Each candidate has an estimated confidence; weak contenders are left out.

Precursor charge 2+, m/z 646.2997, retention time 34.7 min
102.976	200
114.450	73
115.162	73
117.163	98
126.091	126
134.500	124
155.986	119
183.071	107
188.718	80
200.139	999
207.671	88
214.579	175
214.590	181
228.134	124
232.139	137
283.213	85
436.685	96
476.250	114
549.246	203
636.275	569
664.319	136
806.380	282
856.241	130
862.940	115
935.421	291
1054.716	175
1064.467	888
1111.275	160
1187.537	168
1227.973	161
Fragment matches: y2 232.139, y5 549.246, y6 636.275, y7 806.380, y8 935.421, y9 1064.467, b2 228.134, a2 200.139, imm(K(ac)-17) 126.091
Top candidate: NIEEK[Acetyl]SGMEGR [0.99]
Chemical formula: C51H86N16O21S; Calculated mass: 1290.5874 Da; Precursor error: -2.0 ppm; Matched intensity: 58%; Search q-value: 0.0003; Protein match: Troponin I, fast skeletal muscle (Tnni2, P13412); Protein's organism: Mus musculus; Order not shown by the fragments: N1-I2, G7-E9, G10-R11

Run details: The sample was taken from Mus musculus. Sample conditions: genotype: PABPN1 knockdown (shRNA); extract: acetyl-lysine peptide enrichment. Protein cleavage by trypsin. Acquired on Q Exactive.